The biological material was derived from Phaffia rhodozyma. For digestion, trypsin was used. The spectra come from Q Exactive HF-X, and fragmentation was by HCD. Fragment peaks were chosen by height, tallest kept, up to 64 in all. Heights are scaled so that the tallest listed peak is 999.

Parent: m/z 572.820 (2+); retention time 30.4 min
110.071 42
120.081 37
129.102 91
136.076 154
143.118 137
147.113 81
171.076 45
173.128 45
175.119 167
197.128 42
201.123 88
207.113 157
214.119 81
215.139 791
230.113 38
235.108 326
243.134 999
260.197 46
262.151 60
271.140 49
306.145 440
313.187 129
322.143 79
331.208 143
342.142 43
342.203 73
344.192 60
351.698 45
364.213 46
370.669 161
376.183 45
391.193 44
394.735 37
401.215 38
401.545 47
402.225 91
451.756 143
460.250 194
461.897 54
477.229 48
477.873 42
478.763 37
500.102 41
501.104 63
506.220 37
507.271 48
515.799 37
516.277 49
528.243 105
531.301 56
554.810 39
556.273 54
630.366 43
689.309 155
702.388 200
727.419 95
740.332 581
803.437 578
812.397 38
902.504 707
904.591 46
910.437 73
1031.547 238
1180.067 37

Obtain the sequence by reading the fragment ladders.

The precursor ion at m/z 572.820 carries charge 2+, so its neutral mass is 1143.625 Da.

y series, read from the C-terminus, beginning at water plus a proton (19.018):
y1 175.119: +156.101 = R
y(n) 331.208: +156.089 = perhaps R, or G + V (order unknown)
y(n) 460.250: +129.042 = E
y(n) 702.388: +242.138 = perhaps E + L/I, or K + N (order unknown)
y(n) 803.437: +101.049 = T
y(n) 902.504: +99.067 = V
y(n) 1031.547: +129.043 = E
MH+ - last y ion: 113.09 = L/I

Beginning at a proton (1.007), read the b ions from the N-terminus:
b2 243.134: +242.127 = perhaps E + L/I, or K + N (order unknown)
b3 342.203: +99.069 = V

From these steps alone: LEVT[gap 242.138]E[gap 156.089]R. Any L could be I.

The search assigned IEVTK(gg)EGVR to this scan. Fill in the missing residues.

242.138 = K(gg) (calculated 242.138)
156.089 = GV (calculated 156.090)
The whole peptide comes to 1143.625 Da, against 1143.625 measured.

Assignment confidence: confident
Assigned peaks: y1 (175.119); y3 (331.208); y4 (460.250); y5 (702.388); y5++ (351.698); y6 (803.437); y6++ (402.225); y7 (902.504); y7++ (451.756); y8 (1031.547); y8++ (516.277); b2 (243.134); b3 (342.203); y8-H2O++ (507.271); a2 (215.139); int. VT-CO (173.128); int. VT (201.123); int. TK(gg) (344.192)